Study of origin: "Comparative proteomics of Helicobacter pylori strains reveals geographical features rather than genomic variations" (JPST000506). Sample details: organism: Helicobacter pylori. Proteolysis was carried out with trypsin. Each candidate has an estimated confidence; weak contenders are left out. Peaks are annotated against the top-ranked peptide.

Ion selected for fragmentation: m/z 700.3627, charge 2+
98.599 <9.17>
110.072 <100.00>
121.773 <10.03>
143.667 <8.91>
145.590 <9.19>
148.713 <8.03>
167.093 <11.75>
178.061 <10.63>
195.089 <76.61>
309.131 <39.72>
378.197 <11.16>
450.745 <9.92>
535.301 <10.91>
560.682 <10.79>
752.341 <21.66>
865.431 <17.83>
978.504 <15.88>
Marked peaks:
y4: 378.197
y8: 752.341
y9: 865.431
y10: 978.504
b2: 195.089
b3: 309.131
b5: 535.301
a2: 167.093
imm H: 110.072
First choice: GHNILISGETSSGK - probable
Modified residues: none
Calculated mass: 1398.7103 Da
Backbone bonds with an ion: 6 of 13
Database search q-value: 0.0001
Observed mass: 1398.711 Da
Residues whose order the peaks leave open: G1-H2, S7-T10, S11-K14